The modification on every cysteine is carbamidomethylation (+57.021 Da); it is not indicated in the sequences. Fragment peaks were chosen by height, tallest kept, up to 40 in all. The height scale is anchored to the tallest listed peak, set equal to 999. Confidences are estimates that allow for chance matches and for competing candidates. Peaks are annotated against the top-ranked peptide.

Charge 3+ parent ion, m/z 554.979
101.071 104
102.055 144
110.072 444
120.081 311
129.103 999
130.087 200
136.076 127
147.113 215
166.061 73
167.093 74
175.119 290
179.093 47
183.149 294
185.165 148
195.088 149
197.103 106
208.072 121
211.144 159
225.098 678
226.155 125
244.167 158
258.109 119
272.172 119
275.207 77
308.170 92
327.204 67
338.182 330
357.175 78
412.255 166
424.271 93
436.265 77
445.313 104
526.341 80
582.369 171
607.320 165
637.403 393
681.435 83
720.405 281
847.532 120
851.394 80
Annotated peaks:
- y1, 147.11
- y2, 275.21
- y4, 445.31
- y5, 582.37
- y6, 681.44
- b2, 225.10
- b3, 338.18
- y1-H2O, 129.10
- y1-NH3, 130.09
- b8-H2O, 851.39
- a2, 197.10
- int(HGL), 308.17
- int(HGLK), 436.27
- imm. E, 102.06
- imm. H, 110.07
Peptide call: SHLVTDESLVHGLKK
Reliability: 99%
Could also be: none close
Monoisotopic mass: 1661.9101 Da
Intensity explained: 50%
Bond coverage: 7 of 14
Protein match: asparaginase (NCU03768, V5ILF4)
Taxon: Neurospora crassa
Precursor neutral mass: 1661.915 Da
Order not fixed by the main ion series: S1-H2, V4-L9, G12-L13

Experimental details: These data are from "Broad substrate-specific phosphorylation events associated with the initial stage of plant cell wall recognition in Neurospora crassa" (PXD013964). Species of origin: Neurospora crassa. Recorded for this sample: strain: FGSC 2489; genotype: wild type; medium: Vogel's salts, pre-grown on 2% sucrose; treatment: D-galacturonic acid + L-rhamnose; dose: 1 mM each; time: 2 minute. Proteins were subjected to digestion with trypsin. Instrument for these spectra: Q Exactive.